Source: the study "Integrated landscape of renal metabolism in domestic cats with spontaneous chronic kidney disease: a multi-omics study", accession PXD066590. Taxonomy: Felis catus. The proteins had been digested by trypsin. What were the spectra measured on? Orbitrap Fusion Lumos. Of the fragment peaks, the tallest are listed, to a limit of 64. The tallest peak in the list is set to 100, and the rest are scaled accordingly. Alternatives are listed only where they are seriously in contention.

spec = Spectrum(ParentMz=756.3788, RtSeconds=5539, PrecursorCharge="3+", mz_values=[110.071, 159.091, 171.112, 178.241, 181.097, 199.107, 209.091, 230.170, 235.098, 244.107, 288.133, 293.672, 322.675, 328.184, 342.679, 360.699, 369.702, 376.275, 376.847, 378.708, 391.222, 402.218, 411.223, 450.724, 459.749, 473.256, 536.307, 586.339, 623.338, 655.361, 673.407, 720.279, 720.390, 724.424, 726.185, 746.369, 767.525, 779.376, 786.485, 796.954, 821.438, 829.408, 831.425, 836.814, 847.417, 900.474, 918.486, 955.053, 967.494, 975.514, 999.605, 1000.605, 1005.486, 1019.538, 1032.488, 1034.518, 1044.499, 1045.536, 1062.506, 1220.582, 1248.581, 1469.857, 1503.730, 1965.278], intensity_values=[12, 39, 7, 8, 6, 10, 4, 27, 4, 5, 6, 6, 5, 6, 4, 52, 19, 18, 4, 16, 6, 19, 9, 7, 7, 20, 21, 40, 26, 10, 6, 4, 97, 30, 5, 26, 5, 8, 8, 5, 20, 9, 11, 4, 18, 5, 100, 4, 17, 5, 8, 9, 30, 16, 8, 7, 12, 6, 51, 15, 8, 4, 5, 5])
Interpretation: [+229.1629]-GDAIC[+57.0215]TASGWTPTPSC[+57.0215]K[+229.1629]
Confidence: almost certain, 99%
Molecular formula: C91[13C]8H157N23[15N]2O31S2 | Matched intensity: 72% | Cleavages seen: 14 of 16 | Protein match: Sushi domain-containing protein (CFH, A0ABI7ZF47) | Residues: 247-263 | Observed mass: 2266.115 Da | Residues the ladder does not order: G1-D2, A7-S8
Explained peaks:
imm W: 159.091
int(TP-28): 171.112
int(TP-18): 181.097
int(TP): 199.107
whole tag: 230.170
int(GW): 244.107
int(WT): 288.133
y4(2+): 360.699
y1: 376.275
b2: 402.218
y5(2+): 411.223
y6(2+): 459.749
b3: 473.256
y2: 536.307
b4: 586.339
y3: 623.338
y4: 720.390
b5: 746.369
y5: 821.438
b6-18: 829.408
b6: 847.417
y6-18: 900.474
y6: 918.486
b8: 1005.486
y7: 1019.538
a9: 1034.518
b9-18: 1044.499
b9: 1062.506
b10: 1248.581